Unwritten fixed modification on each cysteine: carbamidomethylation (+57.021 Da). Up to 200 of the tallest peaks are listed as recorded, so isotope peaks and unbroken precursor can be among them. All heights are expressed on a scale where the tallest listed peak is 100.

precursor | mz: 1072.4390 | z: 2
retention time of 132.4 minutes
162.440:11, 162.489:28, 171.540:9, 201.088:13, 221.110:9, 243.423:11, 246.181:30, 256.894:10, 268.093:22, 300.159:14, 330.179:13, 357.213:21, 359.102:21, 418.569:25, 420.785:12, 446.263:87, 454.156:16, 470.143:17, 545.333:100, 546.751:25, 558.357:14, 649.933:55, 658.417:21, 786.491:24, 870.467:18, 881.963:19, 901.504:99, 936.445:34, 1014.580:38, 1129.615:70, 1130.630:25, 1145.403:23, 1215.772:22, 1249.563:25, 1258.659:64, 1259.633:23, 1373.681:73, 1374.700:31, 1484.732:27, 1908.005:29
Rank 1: ADS(ph)CEQDEDIDQIVAEVK
Reliability: very high, 99%
Modifications: phosphorylation on S3; Elemental formula: C83H135N22O40PS; Intensity explained: 53%; Order not shown by the fragments: A1-Q6, D11-Q12, A15-E16, V17-K18
Peaks accounted for:
- 545.333: y5
- 901.504: y8
- 446.263: y4
- 1373.681: y12
- 1129.615: y10
- 1258.659: y11
- 1014.580: y9
- 246.181: y2
- 1145.403: b10-H3PO4
- 658.417: y6
- 357.213: y3-H2O
- 300.159: internal VAE
- 201.088: internal AE

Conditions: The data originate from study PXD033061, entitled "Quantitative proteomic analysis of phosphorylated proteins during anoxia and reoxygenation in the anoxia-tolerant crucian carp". Organism: Carassius carassius. The sample: material: brain; extract: phosphopeptides (TiO2 enrichment). The digestion used trypsin. Instrument used: Q Exactive.